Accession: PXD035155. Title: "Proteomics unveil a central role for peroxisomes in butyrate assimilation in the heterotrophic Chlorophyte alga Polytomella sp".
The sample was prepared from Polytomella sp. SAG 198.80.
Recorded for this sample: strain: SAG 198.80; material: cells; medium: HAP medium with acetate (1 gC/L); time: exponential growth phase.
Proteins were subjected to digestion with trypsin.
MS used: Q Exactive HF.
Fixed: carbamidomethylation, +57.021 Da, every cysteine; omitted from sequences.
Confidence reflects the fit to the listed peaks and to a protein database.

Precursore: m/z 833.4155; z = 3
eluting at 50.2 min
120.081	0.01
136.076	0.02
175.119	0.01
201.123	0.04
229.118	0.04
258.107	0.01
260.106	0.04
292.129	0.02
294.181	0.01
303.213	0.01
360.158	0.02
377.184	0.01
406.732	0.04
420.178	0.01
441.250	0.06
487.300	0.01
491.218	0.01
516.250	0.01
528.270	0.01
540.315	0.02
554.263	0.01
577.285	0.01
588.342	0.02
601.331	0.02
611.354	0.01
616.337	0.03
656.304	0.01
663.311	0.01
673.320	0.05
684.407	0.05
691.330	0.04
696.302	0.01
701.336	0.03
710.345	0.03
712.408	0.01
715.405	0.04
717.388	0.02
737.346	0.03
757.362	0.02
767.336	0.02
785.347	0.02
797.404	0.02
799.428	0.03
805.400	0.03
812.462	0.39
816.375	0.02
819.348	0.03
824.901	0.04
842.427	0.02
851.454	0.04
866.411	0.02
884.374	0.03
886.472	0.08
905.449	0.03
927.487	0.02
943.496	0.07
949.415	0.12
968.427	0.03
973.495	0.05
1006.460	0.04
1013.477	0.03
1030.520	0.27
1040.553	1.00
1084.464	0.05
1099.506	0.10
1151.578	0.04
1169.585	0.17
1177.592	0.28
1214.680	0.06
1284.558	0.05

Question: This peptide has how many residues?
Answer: Its length is 21 residues.

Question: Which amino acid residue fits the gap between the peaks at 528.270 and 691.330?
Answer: Between the peaks lies a gap of 163.060, matching tyrosine (Y), for which the residue mass is 163.063.

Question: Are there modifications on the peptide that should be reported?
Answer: No, nothing to report.

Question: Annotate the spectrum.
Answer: y9 (1040.553); y7 (812.462); y10 (1169.585); y8 (943.496); b6-18 (673.320); int VE (229.118); b6 (691.330); b2 (201.123); y10-18 (1151.578); y6 (715.405); y7^2 (406.732); y5 (616.337); Imm-Y (136.076); int QY (292.129); int QE (258.107); int PMPVE (554.263); y4 (487.300); Imm-F (120.081); b5 (528.270); y1 (175.119); int AQQY (491.218)

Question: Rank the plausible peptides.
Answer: LSAQQYLFSYQEPMPVEQLAR, 0.99

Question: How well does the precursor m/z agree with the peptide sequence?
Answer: Against the calculated m/z of 833.4177, the error is -2.6 ppm.

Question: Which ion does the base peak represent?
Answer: You are looking at y9 at m/z 1040.553, which corresponds to the last 9 residues (PMPVEQLAR), charge 1+.

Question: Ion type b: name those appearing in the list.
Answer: b2, b5 and b6.